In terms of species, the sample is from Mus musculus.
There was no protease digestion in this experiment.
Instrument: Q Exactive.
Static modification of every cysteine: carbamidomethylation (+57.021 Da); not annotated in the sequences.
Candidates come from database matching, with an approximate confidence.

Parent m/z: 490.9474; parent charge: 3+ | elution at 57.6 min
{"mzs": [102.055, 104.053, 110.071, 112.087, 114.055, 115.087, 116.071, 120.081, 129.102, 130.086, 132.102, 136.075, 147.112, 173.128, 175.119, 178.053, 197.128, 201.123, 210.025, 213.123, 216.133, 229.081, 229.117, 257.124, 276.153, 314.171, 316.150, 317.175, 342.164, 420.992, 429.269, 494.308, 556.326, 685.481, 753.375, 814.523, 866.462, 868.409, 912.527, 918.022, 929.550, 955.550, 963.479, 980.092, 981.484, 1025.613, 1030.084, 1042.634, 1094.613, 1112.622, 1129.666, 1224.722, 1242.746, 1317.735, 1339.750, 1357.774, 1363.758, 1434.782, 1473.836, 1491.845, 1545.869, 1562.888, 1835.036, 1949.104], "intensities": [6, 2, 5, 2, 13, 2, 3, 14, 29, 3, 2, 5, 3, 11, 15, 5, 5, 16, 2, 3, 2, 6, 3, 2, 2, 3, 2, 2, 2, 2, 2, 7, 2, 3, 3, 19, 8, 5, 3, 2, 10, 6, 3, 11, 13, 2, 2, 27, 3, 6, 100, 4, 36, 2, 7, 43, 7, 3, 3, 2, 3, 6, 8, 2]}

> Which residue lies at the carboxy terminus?
Arginine, written R.

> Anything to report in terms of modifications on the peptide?
Yes, the following: acetylation on the N-terminus.

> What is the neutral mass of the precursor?
The neutral mass is 1469.820 Da, from (m/z − 1.00728) × 3.

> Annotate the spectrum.
ion	m/z
y(9)	1129.67
y(11)	1357.77
y(10)	1242.75
y(8)	1042.63
y(6)	814.52
internal LS	201.12
y(1)	175.12
b(1)	114.06
internal LS-CO	173.13
y(7)	929.55
b(2)	229.08
imm. E	102.06
y(5)	685.48
internal DL	229.12
a(3)	314.17
y(7)-NH3	912.53
y(9)-H2O^2	556.33
b(3)	342.16
imm. R-NH3	112.09
internal DLS	316.15
y(8)-NH3	1025.61

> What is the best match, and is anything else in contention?
[Acetyl]-ADLSLDELIRKR (high)